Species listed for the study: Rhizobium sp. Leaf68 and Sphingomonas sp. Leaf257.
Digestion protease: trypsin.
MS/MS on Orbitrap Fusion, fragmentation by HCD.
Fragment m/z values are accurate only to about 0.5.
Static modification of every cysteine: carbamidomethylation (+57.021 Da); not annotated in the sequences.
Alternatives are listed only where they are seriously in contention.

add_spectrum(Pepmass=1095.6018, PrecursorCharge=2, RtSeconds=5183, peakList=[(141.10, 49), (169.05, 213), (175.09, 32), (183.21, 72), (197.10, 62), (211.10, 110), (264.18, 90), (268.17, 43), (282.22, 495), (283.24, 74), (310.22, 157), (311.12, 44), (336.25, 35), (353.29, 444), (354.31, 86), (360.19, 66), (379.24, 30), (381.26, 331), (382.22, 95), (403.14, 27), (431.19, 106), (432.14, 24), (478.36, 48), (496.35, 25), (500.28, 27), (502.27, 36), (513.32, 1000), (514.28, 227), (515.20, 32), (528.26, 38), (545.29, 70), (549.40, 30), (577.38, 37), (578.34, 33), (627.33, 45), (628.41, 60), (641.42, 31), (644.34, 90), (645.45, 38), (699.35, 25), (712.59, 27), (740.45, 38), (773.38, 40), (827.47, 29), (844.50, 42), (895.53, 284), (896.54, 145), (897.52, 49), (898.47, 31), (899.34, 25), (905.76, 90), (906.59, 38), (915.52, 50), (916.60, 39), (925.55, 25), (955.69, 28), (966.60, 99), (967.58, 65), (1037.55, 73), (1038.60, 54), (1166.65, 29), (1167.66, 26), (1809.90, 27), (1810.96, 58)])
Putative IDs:
1. APLVPVYANVEAAPVADPGAIR 0.99
Mods: none
Chemical formula: C100H160N26O29
Matched intensity: 70%
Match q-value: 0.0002
Observed mass: 2189.189 Da
Order taken from the database: A1-P2, A8-N9, P14-V15, P18-I21
Fragment annotation: a2 = 141.10, b2 = 169.05, y1 = 175.09, b3-18 = 264.18, b3 = 282.22, a4 = 353.29, b4 = 381.26, b4 M+1 = 382.22, b5 = 478.36, y5-17 = 496.35, y5 = 513.32, y5 M+1 = 514.28, a6 = 549.40, b6 = 577.38, y6 = 628.41, y7 = 699.35, a7 = 712.59, b7 = 740.45, y9 = 895.53, y9 M+1 = 896.54, y18^2 = 905.76, b9 = 925.55, y10 = 966.60, y10 M+1 = 967.58, y11 = 1037.55, y11 M+1 = 1038.60, y12 = 1166.65, y12 M+1 = 1167.66, y18 = 1809.90